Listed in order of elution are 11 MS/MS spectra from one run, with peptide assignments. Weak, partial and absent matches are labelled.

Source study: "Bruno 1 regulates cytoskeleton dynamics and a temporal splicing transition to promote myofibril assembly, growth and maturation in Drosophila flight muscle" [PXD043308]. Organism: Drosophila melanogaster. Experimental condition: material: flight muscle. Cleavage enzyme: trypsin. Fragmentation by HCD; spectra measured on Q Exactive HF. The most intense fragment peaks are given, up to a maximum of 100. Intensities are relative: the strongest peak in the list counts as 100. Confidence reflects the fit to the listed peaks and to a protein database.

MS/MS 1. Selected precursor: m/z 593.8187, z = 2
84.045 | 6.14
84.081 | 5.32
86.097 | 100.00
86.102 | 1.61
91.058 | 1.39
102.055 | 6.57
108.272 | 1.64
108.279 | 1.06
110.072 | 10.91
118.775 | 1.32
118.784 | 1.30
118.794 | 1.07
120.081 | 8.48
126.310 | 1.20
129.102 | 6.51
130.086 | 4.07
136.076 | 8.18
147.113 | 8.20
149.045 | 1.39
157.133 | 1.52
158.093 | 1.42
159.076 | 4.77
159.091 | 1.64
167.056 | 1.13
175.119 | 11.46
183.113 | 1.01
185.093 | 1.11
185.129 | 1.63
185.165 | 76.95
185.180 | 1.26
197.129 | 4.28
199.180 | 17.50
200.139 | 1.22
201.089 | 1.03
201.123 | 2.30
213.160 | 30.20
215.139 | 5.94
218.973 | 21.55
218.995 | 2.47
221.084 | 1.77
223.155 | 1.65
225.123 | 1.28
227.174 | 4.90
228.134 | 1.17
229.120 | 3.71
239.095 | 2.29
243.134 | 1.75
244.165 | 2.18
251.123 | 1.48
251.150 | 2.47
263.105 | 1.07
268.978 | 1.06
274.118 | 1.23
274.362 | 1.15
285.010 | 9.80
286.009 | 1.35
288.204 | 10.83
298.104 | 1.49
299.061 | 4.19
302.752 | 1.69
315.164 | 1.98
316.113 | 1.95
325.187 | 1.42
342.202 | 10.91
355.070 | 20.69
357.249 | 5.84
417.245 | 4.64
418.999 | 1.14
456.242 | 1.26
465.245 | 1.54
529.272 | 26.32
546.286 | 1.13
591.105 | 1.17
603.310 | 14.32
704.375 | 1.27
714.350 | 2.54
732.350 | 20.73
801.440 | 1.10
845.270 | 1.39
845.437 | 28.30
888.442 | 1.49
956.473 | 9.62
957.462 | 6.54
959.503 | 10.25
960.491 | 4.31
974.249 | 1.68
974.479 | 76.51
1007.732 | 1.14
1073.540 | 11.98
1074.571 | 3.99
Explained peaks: {"y1": 175.119, "y2": 288.204, "y3": 417.245, "y4": 603.310, "y5": 732.350, "y6": 845.437, "y7": 974.479, "y8": 1073.540, "b2": 213.160, "b3": 342.202, "y1-NH3": 158.093, "y7-H2O": 956.473, "a2": 185.165, "int. VE-CO": 201.123, "int. EL-CO": 215.139, "int. EL-H2O": 225.123, "int. VE": 229.120, "int. EL": 243.134, "int. EE[+57.0215]-H2O": 298.104, "int. EE[+57.0215]": 316.113, "immonium E-H2O": 84.045, "immonium L/I": 86.097, "immonium E": 102.055}
Possible identities:
* IVELEE[+57.0215]ELR | 65%
* IVELE[+57.0215]EELR | 5%
The peaks do not settle the modification site.

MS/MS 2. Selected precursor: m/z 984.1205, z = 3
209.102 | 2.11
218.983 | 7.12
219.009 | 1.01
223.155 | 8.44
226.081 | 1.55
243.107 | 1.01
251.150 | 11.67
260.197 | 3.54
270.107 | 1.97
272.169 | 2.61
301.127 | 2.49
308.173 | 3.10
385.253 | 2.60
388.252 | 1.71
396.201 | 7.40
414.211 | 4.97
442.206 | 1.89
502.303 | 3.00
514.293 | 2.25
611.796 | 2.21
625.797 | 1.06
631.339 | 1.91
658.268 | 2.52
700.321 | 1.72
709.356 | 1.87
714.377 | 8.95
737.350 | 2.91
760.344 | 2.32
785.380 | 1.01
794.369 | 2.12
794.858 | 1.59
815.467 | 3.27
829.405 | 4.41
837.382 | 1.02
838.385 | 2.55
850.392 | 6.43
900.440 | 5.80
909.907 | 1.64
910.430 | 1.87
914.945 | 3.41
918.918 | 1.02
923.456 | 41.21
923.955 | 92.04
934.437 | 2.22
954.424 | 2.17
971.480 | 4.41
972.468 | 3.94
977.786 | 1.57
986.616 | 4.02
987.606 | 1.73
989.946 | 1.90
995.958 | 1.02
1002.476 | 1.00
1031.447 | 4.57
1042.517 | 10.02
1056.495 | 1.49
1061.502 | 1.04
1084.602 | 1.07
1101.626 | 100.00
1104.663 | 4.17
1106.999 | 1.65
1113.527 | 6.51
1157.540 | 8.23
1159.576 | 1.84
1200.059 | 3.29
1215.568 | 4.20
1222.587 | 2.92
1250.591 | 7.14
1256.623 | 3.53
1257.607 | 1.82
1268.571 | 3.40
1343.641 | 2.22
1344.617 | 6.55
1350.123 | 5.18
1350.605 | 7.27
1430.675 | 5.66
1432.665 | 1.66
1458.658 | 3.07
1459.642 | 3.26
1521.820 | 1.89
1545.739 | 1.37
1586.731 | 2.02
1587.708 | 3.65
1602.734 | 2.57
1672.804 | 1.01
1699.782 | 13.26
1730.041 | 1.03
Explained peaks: {"y2": 272.169, "y3": 385.253, "y4": 514.293, "y6": 714.377, "y7": 829.405, "y8": 900.440, "y9": 971.480, "y10": 1042.517, "y11": 1157.540, "y12": 1256.623, "y13": 1343.641, "y14": 1430.675, "y16": 1602.734, "y17": 1699.782, "y17 2+": 850.392, "y18 2+": 918.918, "y20 2+": 1056.495, "y21 2+": 1106.999, "y22 2+": 1200.059, "y23 2+": 1268.571, "y24 2+": 1350.123, "b2": 251.150, "b3": 414.211, "b5": 737.350, "b6": 838.385, "b8": 1113.527, "b9": 1250.591, "b9 2+": 625.797, "b12 2+": 760.344, "b16 2+": 954.424, "b17 2+": 989.946, "y8-NH3 2+": 442.206, "y18-H2O 2+": 909.907, "b3-H2O": 396.201, "b13-H2O 2+": 794.858, "a2": 223.155, "a5": 709.356, "a9": 1222.587, "precursor-H2O 3+": 977.786, "int. PGD": 270.107}
Possible identities:
* HLYHWTFQHPGDSSVDAAADAEELPR at M+1 | 99%

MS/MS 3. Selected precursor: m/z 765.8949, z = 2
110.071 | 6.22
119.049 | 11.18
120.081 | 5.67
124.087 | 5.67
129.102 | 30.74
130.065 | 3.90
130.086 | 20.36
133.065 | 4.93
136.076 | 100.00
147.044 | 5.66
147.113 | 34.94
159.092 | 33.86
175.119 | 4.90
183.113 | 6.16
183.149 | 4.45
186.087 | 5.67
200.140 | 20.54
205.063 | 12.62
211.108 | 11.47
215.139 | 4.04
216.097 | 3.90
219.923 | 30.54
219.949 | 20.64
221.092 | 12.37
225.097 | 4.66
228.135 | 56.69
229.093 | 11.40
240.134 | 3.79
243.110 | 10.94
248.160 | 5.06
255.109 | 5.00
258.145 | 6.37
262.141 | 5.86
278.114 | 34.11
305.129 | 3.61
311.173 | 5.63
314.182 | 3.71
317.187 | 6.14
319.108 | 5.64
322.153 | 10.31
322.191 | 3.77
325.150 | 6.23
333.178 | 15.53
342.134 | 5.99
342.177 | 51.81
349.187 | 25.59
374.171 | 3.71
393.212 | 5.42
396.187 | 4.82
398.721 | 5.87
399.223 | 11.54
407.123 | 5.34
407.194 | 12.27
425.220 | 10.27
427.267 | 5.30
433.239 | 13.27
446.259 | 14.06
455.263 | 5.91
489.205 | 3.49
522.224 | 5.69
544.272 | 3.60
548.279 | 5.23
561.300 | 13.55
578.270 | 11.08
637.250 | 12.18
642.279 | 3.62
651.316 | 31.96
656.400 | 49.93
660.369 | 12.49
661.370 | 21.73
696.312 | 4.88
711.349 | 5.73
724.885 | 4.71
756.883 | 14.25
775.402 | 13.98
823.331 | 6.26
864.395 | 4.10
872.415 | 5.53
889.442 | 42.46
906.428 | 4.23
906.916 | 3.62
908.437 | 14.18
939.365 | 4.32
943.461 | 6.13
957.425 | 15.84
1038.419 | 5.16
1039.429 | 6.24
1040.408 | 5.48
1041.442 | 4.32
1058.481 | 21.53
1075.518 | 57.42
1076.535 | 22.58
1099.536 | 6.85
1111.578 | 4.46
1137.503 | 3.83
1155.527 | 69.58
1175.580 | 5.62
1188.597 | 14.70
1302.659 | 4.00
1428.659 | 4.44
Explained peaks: {"y1": 147.113, "y2": 248.160, "y4": 433.239, "y5": 561.300, "y6": 660.369, "y7": 775.402, "y8": 889.442, "y9": 1075.518, "y10": 1188.597, "y11": 1302.659, "b2": 228.135, "b3": 342.177, "b4": 455.263, "y1-H2O": 129.102, "y1-NH3": 130.086, "y5-NH3": 544.272, "y8-NH3": 872.415, "y9-NH3": 1058.481, "b2-NH3": 211.108, "b3-NH3": 325.150, "a2": 200.140, "a3": 314.182, "a4": 427.267, "precursor-NH3 2+": 756.883, "immonium W": 159.092, "y6 M+1": 661.370}
Possible identities:
* LNNLWNDVQNATK at M+1 | 99%

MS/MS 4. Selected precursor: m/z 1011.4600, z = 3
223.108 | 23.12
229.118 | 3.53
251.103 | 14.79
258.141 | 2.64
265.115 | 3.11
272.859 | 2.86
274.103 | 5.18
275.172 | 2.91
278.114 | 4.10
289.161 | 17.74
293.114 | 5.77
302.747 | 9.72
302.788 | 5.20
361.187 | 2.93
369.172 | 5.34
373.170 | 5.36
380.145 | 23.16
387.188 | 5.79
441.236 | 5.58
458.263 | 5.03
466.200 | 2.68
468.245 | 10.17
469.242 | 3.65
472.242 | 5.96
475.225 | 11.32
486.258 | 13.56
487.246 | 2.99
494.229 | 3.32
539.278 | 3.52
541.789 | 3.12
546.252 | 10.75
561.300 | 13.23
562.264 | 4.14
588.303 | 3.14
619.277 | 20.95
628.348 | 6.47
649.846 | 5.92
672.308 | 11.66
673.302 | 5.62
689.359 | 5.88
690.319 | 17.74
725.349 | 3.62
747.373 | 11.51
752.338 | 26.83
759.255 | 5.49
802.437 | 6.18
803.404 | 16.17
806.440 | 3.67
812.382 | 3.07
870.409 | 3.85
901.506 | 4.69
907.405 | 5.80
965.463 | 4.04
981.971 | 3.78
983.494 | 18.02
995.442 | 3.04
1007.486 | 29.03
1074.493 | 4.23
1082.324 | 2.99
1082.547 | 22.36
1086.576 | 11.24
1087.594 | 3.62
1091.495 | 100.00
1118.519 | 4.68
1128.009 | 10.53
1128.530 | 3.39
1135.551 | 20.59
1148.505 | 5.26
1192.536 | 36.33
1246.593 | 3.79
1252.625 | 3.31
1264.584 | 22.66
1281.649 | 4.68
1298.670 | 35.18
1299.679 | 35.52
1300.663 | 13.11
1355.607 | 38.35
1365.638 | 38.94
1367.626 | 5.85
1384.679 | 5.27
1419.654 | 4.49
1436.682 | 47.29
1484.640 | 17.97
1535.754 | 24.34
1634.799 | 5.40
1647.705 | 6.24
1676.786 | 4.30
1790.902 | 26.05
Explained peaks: {"y5": 561.300, "y6": 747.373, "y7": 907.405, "y9": 1091.495, "y9 2+": 546.252, "y10": 1192.536, "y11": 1355.607, "y12": 1484.640, "y13": 1647.705, "b7": 672.308, "b9": 870.409, "b10": 983.494, "b11": 1082.547, "b11 2+": 541.789, "b14": 1384.679, "b16": 1676.786, "y4-H2O": 486.258, "y4-NH3": 487.246, "b13-H2O": 1252.625, "int. GYG": 278.114, "int. GTID": 387.188}
Possible identities:
* GVGYGHTPTLVSTNYEYTPSC[+57.0215]WGTIDR at M+1 | 85%

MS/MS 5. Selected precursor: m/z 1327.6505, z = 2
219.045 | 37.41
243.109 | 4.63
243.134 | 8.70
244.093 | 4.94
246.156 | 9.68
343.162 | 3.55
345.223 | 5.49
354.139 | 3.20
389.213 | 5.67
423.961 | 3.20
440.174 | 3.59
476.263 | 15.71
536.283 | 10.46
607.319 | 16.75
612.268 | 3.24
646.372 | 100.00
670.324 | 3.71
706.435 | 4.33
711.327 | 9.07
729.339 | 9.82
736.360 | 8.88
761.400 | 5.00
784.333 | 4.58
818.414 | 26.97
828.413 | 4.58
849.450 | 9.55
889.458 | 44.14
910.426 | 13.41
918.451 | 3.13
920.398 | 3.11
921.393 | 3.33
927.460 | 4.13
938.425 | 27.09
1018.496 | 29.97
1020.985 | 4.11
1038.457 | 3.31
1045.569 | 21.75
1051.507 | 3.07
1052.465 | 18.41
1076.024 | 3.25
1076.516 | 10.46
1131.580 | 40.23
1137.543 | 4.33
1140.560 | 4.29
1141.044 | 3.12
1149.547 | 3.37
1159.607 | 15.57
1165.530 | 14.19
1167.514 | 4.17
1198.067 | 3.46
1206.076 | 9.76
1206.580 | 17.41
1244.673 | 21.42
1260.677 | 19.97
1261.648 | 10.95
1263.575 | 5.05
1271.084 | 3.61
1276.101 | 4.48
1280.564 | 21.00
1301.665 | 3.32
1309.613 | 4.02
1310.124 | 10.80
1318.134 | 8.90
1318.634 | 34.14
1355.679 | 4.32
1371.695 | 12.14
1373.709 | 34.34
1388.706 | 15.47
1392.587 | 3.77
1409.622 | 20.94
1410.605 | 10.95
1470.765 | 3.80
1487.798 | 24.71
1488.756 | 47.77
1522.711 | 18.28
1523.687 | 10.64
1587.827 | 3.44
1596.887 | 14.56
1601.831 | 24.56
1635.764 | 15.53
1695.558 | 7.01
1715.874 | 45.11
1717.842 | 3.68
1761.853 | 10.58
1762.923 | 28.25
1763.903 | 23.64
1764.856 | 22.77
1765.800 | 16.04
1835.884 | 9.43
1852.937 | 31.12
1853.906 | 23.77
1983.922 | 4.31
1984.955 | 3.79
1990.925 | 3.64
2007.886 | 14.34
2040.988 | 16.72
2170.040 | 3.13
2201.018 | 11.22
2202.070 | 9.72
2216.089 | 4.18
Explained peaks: {"y2": 246.156, "y3": 345.223, "y4": 476.263, "y6": 646.372, "y7": 761.400, "y8": 818.414, "y9": 889.458, "y10": 1018.496, "y11": 1131.580, "y12": 1244.673, "y13": 1373.709, "y14": 1488.756, "y15": 1601.831, "y16": 1715.874, "y17": 1852.937, "y19": 2040.988, "y19 2+": 1020.985, "y22 2+": 1206.076, "b2": 243.134, "b6": 670.324, "b8": 938.425, "b9": 1052.465, "b10": 1165.530, "b11": 1280.564, "b12": 1409.622, "b13": 1522.711, "b14": 1635.764, "b15": 1764.856, "b16": 1835.884, "b16 2+": 918.451, "b18": 2007.886, "y13-H2O": 1355.679, "y14-NH3 2+": 736.360, "y20-H2O 2+": 1076.024, "y20-NH3 2+": 1076.516, "y21-NH3 2+": 1140.560, "b7-NH3": 784.333, "b8-H2O": 920.398, "b8-NH3": 921.393, "b12-NH3": 1392.587, "a8": 910.426, "a10": 1137.543, "precursor-H2O 2+": 1318.134, "precursor-NH3 2+": 1318.634, "int. NQ": 243.109, "int. EN": 244.093, "int. NLD": 343.162, "int. GMHN": 440.174, "y22 2+ M+1": 1206.580}
Possible identities:
* IENQQGMHNLDEIIEAGDGIMVAR at M+1 | 99%

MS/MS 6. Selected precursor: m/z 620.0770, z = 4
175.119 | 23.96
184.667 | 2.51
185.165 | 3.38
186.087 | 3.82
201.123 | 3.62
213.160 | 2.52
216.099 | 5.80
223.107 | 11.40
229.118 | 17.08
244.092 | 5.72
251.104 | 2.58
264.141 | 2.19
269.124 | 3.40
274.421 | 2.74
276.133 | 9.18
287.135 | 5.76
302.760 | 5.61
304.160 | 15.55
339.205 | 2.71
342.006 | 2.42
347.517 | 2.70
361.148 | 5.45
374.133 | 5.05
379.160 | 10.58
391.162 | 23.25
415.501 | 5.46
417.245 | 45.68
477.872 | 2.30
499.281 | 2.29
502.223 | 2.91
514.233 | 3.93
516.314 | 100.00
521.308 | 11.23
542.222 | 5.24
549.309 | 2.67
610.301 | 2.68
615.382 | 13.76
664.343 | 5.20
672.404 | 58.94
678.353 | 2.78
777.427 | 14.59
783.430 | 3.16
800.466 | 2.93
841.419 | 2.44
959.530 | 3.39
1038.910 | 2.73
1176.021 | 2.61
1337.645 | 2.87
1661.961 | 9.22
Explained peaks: {"y1": 175.119, "y2": 304.160, "y3": 417.245, "y4": 516.314, "y5": 615.382, "y6": 672.404, "y7": 800.466, "b2": 251.104, "b3": 379.160, "b4": 542.222, "b10 2+": 610.301, "y2-NH3": 287.135, "y4-NH3": 499.281, "y7-NH3": 783.430, "y18-NH3 2+": 959.530, "b3-H2O": 361.148, "a2": 223.107, "a4": 514.233, "int. VL-CO": 185.165, "int. GQ": 186.087, "int. LS": 201.123, "int. VL": 213.160, "int. SQ": 216.099, "int. ID": 229.118}
Possible identities:
* YSQYIDALQHVLSTGQGVVLER at M+1 | 98%

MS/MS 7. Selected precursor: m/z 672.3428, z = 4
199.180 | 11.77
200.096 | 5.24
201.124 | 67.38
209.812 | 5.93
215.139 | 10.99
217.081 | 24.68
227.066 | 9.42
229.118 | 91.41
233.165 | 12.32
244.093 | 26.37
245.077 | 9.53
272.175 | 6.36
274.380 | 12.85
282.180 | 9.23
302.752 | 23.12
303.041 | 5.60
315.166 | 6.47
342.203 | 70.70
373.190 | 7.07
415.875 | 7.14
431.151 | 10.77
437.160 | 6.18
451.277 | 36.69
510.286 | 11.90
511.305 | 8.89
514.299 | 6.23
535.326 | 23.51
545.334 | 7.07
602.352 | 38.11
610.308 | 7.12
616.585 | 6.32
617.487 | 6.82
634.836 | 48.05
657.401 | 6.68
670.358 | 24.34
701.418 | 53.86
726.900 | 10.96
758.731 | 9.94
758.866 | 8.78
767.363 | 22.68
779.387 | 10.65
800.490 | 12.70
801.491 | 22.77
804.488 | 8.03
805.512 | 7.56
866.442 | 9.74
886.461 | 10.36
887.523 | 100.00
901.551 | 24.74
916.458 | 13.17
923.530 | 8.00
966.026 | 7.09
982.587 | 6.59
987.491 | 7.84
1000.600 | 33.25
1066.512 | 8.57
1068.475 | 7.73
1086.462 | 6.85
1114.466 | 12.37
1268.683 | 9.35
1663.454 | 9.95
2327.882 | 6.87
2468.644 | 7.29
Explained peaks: {"y5": 511.305, "y7": 779.387, "y8": 916.458, "y9": 987.491, "y12": 1268.683, "y12 2+": 634.836, "y13 2+": 670.358, "y14 2+": 726.900, "b2": 245.077, "b3": 431.151, "b2-H2O": 227.066, "a2": 217.081}
Possible identities:
* DEWLEWSATLLAPALAHHMAVGHK at M+3 | 90%

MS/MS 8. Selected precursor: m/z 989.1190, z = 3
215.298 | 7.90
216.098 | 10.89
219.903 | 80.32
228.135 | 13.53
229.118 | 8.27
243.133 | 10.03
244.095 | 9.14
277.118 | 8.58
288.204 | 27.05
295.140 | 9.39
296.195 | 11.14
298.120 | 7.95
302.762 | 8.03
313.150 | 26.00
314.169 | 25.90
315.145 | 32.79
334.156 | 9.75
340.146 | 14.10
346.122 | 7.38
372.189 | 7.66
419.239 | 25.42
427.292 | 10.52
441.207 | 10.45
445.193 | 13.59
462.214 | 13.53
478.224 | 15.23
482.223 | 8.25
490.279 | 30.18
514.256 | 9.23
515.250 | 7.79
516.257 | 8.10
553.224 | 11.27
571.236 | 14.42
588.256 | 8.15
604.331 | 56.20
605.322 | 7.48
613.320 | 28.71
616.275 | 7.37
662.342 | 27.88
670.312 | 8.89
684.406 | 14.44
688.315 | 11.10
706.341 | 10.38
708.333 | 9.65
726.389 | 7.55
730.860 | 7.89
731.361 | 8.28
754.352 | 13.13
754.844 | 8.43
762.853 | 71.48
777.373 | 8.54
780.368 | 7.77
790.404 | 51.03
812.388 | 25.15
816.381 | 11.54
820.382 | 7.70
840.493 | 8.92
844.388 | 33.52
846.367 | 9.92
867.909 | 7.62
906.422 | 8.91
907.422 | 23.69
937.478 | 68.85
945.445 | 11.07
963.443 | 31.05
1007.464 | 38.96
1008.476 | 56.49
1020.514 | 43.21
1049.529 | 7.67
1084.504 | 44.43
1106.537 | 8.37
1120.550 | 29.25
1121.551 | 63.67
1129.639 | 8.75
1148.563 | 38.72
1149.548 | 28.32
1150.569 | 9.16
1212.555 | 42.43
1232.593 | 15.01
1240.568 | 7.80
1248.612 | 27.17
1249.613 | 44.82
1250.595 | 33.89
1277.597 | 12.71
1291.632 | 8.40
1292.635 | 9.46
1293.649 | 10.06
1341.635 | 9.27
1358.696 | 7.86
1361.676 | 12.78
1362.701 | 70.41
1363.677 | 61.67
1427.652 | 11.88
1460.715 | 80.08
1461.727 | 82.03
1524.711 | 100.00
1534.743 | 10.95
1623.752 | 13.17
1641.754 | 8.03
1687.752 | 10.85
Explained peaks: {"y2": 288.204, "y3": 419.239, "y4": 490.279, "y5": 604.331, "y6": 790.404, "y7": 937.478, "y8": 1084.504, "y9": 1212.555, "y11": 1427.652, "y12": 1524.711, "y12 2+": 762.853, "y13": 1687.752, "y13 2+": 844.388, "b4": 445.193, "b7": 688.315, "b8": 816.381, "b9": 963.443, "b11": 1277.597, "y8-CH4SO": 1020.514, "y9-CH4SO": 1148.563, "y12-CH4SO": 1460.715, "y12-CH4SO 2+": 730.860, "y12-NH3 2+": 754.352, "y13-CH4SO 2+": 812.388, "b6-H2O": 571.236, "b7-H2O": 670.312, "b9-H2O": 945.445, "int. PSQ-H2O": 295.140, "int. PSQ": 313.150, "int. TED": 346.122, "int. GSVQ": 372.189, "int. PSQQ": 441.207, "int. QFW": 462.214, "y12-CH4SO 2+ M+1": 731.361, "y12-CH4SO M+1": 1461.727}
Possible identities:
* VTEDGSVQFWQYPSQQM[+15.9949]FWNAMLR at M+1 | 95%

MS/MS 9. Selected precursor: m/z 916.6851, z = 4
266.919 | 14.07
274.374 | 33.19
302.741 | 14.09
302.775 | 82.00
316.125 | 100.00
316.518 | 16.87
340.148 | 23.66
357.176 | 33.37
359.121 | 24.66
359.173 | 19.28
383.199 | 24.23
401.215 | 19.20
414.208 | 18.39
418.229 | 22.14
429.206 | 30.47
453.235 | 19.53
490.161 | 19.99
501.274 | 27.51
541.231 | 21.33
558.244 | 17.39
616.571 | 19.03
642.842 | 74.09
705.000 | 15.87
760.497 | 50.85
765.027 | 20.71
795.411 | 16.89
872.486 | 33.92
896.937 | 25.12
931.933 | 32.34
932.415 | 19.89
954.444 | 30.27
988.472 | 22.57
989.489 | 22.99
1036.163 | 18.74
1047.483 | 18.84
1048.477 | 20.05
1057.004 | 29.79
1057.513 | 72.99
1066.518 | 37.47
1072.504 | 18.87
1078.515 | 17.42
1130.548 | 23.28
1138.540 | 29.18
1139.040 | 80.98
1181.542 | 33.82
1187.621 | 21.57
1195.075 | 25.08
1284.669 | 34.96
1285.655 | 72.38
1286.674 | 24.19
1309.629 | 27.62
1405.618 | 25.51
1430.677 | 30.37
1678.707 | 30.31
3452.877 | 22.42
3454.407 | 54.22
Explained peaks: {"y4": 418.229, "y9": 1066.518, "y10": 1181.542, "y12": 1405.618, "y15": 1678.707, "y17 2+": 931.933, "y18 2+": 988.472, "y19 2+": 1057.004, "y19 3+": 705.000, "y20 2+": 1138.540, "y21 2+": 1195.075, "y25 2+": 1430.677, "y28 3+": 1078.515, "b3": 316.125, "b4": 429.206, "b5": 558.244, "y19-NH3 2+": 1048.477, "b5-NH3": 541.231, "a4": 401.215, "int. NIE": 357.176, "int. DQD": 359.121, "int. MDQD": 490.161, "y19 2+ M+1": 1057.513, "y20 2+ M+1": 1139.040}
Possible identities:
* NSNIELMDQDILYHLALGSESHDLQEMFGDVK at M+2 | 90%

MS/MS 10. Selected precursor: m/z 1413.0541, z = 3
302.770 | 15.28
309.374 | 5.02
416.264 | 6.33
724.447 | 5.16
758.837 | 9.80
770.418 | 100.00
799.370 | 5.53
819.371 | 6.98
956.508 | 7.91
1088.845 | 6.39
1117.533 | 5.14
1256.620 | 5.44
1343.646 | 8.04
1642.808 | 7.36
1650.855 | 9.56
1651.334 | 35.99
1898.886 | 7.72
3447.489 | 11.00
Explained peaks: {"y3": 416.264, "y6": 770.418, "y8": 956.508, "y11": 1256.620, "y12": 1343.646, "y17": 1898.886, "y30 2+": 1651.334, "y30-NH3 2+": 1642.808}
Possible identities:
* TVSTVESMVPPLQEIQN[+0.9840]GLAQLGQELQSGQDSVPQEQLR at M+2 | 45%
* TVSTVESMVPPLQEIQNGLAQLGQELQSGQDSVPQEQLR at M+3 | 10%
The extra dalton could be deamidation or an isotope peak.

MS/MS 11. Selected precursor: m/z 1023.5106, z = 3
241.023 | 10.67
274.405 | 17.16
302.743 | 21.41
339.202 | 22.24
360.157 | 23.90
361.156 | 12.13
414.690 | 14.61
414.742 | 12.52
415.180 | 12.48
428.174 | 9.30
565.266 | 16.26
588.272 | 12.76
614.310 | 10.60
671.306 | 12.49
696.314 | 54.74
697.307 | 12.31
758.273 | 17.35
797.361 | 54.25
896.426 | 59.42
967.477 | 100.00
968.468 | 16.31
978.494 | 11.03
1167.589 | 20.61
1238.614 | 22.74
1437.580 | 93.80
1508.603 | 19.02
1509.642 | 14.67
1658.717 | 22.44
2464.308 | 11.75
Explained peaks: {"y4": 565.266, "y5": 696.314, "y6": 797.361, "y7": 896.426, "y8": 967.477, "y10": 1167.589, "y11": 1238.614, "b3": 360.157, "b5": 588.272, "int. DAEV": 415.180}
Possible identities:
* MDLIDLEDDKIDAEVLASLAVTMENFR at M+2 | 90%